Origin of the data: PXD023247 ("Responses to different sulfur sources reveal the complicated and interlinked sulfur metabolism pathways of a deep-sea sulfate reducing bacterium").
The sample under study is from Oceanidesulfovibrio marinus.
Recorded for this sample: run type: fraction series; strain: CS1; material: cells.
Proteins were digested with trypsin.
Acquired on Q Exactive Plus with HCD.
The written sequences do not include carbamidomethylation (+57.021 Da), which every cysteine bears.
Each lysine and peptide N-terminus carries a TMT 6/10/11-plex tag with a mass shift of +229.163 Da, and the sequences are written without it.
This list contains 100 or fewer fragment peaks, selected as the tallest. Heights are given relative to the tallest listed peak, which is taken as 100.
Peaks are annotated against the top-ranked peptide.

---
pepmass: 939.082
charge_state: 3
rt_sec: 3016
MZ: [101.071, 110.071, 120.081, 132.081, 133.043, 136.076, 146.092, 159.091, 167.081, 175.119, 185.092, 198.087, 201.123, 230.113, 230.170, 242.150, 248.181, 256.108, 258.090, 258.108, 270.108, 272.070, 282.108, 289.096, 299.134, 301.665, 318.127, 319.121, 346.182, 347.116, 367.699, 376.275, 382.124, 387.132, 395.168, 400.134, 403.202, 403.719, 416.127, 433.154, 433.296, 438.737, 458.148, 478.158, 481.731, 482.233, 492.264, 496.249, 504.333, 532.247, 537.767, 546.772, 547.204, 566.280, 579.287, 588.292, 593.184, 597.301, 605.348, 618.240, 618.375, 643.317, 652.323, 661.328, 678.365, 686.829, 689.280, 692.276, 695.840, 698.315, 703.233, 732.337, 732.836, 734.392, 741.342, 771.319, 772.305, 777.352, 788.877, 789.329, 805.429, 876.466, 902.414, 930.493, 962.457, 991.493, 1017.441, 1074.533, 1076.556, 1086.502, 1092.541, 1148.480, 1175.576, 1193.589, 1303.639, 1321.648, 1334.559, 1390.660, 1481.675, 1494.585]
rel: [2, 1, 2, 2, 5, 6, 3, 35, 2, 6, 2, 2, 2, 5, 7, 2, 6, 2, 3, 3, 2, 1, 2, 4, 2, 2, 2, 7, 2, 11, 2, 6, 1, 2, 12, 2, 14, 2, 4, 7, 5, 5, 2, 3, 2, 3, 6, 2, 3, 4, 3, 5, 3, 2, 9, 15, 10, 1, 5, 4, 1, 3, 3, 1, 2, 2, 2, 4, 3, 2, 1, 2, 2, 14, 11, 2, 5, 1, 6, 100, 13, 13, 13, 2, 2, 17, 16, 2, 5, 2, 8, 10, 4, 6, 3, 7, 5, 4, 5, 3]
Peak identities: 101.071 -> imm Q, 120.081 -> imm F, 133.043 -> imm C(cam), 159.091 -> imm W, 175.119 -> y1, 230.113 -> int TQ, 230.170 -> tag ion, 258.090 -> int PC, 258.108 -> int AAD, 289.096 -> int QC, 318.127 -> int WM, 319.121 -> int CW-CO, 346.182 -> y3, 347.116 -> int CW, 387.132 -> int PCE, 395.168 -> y7++, 403.202 -> y4, 433.154 -> int WMD, 478.158 -> int CWM, 492.264 -> b2, 532.247 -> y5, 593.184 -> int CWMD, 605.348 -> b3, 692.276 -> y6, 734.392 -> b4, 771.319 -> y7-H2O, 772.305 -> y7-NH3, 789.329 -> y7, 805.429 -> b5, 876.466 -> b6, 902.414 -> y8, 991.493 -> b7, 1017.441 -> y9, 1074.533 -> b8-H2O, 1092.541 -> b8, 1148.480 -> y10, 1175.576 -> b9-H2O, 1193.589 -> b9, 1303.639 -> b10-H2O, 1321.648 -> b10, 1334.559 -> y11, 1481.675 -> b11, 1494.585 -> y12
Ranking:
1. FDIEAADTTQCWMDIPCEGGNR (confidence 0.99)
Theoretical neutral mass: 2814.2250 Da
Cleavages seen: 19 of 21
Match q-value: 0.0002
Taxon: Oceanidesulfovibrio marinus
Residues whose order the peaks leave open: F1-D2, G20-N21